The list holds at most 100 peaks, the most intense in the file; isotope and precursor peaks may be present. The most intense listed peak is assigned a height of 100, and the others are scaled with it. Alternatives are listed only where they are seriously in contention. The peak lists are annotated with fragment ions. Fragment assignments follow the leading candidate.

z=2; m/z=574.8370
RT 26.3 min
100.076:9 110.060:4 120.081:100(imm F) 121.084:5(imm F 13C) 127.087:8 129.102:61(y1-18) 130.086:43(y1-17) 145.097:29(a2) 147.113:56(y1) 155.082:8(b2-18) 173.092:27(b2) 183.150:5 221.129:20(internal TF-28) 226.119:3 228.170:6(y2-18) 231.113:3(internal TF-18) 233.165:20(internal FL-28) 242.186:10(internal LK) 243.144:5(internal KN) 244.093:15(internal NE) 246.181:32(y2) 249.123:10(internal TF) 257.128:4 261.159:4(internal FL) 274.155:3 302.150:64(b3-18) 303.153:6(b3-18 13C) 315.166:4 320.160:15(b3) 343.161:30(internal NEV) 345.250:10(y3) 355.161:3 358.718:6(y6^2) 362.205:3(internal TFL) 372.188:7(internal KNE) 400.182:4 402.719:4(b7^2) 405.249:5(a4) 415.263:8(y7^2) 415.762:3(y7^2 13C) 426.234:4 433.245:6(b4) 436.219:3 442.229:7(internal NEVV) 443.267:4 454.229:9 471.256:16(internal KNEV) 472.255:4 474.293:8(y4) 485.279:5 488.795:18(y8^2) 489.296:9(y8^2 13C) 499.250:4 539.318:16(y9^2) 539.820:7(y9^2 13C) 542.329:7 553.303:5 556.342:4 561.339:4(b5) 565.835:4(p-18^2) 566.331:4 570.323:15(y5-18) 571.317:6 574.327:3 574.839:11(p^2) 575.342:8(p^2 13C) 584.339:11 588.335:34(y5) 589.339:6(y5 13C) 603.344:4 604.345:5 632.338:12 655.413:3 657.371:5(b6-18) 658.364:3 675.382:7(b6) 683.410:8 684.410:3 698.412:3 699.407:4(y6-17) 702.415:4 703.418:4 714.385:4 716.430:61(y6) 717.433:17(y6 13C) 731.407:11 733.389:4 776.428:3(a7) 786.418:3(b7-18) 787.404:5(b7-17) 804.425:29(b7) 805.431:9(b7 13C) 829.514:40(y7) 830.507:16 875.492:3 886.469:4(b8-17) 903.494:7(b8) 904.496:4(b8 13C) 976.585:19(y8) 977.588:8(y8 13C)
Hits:
1) ATFLKNEVVK 99%
Modified residues: none
Calculated monoisotopic mass: 1147.6601 Da
Precursor mass error: -0.6 ppm
Measured neutral mass: 1147.659 Da
Residues whose order the peaks leave open: none

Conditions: The method of fragmentation was HCD. The sample consists of synthetic peptides.